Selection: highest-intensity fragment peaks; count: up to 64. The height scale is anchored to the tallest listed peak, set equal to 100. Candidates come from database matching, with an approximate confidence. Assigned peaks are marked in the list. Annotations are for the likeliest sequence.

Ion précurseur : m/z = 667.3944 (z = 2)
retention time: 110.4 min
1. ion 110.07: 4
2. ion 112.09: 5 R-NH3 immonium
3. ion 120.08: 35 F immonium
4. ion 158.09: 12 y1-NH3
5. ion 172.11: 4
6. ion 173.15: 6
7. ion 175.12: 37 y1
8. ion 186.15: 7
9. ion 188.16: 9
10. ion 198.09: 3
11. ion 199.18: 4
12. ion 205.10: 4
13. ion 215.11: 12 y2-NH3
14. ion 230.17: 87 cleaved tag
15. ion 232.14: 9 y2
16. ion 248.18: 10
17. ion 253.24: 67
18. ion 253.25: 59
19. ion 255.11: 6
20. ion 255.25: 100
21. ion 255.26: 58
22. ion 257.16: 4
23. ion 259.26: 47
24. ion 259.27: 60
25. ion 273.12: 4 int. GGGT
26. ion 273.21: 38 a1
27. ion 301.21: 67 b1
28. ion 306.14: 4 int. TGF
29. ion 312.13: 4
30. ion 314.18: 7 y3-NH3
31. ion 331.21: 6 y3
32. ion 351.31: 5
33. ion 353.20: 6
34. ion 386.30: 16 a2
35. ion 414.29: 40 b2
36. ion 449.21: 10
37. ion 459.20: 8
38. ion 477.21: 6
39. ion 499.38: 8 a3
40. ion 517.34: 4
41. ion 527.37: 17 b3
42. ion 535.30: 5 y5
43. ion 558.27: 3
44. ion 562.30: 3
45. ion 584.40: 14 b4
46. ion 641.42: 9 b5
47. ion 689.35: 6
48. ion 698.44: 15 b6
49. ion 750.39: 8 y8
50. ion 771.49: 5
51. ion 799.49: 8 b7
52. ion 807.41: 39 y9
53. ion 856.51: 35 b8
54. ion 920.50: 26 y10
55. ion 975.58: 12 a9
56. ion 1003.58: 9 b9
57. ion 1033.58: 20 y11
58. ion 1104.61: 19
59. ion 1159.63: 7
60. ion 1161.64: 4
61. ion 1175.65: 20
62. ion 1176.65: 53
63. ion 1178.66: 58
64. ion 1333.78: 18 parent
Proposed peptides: {"(tmt)-ALIGGGTGFVGR": "99%"}
Calculated mass: 1332.7717 Da
Mass error: +1.9 ppm
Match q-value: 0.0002
Protein match: Epimerase family protein SDR39U1 (MGAL_10B027931, A0A8B6BJ87)
Protein positions: 3-14
Species: Mytilus galloprovincialis
Residues whose order the peaks leave open: none

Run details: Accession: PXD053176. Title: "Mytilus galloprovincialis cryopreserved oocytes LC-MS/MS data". Taxonomy: Mytilus galloprovincialis. Conditions of this sample: material: oocytes; multiplexed conditions: seawater control, DMSO 1.5 M, ethylene glycol 1.5 M, each cryoprotectant with flash freezing or monitored slow freezing; fraction: 7. Cleavage enzyme: trypsin. The instrument in this experiment was LTQ Orbitrap Elite.